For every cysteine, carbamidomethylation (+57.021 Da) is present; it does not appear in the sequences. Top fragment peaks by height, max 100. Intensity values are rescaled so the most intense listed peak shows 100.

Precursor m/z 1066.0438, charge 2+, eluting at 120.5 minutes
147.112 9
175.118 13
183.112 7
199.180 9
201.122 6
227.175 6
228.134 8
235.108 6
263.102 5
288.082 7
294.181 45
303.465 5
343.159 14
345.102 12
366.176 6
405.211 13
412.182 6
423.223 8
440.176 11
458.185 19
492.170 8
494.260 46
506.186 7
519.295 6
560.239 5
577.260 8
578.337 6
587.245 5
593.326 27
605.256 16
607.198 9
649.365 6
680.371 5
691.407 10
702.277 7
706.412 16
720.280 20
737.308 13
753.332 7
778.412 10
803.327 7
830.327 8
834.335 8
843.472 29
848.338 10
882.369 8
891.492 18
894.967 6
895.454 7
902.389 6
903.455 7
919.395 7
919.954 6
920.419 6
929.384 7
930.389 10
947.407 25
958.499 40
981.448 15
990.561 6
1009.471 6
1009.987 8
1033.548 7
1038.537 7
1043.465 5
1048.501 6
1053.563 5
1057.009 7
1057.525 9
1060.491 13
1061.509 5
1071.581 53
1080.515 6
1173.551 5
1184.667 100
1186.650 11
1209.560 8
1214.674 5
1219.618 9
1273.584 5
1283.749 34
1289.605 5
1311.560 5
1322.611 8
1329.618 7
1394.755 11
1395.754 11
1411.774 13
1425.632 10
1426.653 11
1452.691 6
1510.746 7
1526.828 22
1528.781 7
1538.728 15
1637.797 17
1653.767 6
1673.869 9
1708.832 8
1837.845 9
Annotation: 147.112 (y1) | 199.180 (internal II-CO) | 227.175 (internal II) | 228.134 (b3) | 235.108 (internal DF-CO) | 263.102 (internal DF) | 288.082 (internal GDD) | 294.181 (y2) | 343.159 (b4) | 345.102 (internal GGDD) | 366.176 (internal IDH) | 405.211 (y3-H2O) | 423.223 (y3) | 440.176 (b5-H2O) | 458.185 (b5) | 494.260 (y4) | 506.186 (internal DFDQ) | 577.260 (a6) | 587.245 (b6-H2O) | 593.326 (y5) | 605.256 (b6) | 702.277 (b7-H2O) | 706.412 (y6) | 720.280 (b7) | 830.327 (b8-H2O) | 843.472 (y7) | 848.338 (b8) | 894.967 (y15^2+) | 929.384 (b9-H2O) | 930.389 (b9-NH3) | 947.407 (b9) | 958.499 (y8) | 1043.465 (b10-NH3) | 1053.563 (y9-H2O) | 1057.525 (prec-NH3^2+) | 1060.491 (b10) | 1071.581 (y9) | 1184.667 (y10) | 1283.749 (y11) | 1394.755 (y12-NH3) | 1395.754 (y12-NH3 13C) | 1411.774 (y12) | 1510.746 (a14) | 1526.828 (y13) | 1538.728 (b14) | 1637.797 (b15) | 1673.869 (y14) | 1708.832 (b16)
Peptide call: LGGDDFDQVIIDHLVAEFK (99%)
Modified residues: none | Elemental formula: C97H147N23O31 | Theoretical neutral mass: 2130.0633 Da | Matched intensity: 67% | Bond coverage: 16 of 18 | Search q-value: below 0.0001 | Taxon: Bacillus atrophaeus | Precursor neutral mass: 2130.073 Da | Residues whose order the peaks leave open: L1-G3

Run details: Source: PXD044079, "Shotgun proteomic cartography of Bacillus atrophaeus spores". The sample material stems from Bacillus atrophaeus ATCC 9372. Experimental condition: strain: ATCC 9372; material: spores; extract: SDS-PAGE single band, trypsin digest. Digestion protease: trypsin. Acquisition instrument: Q Exactive HF.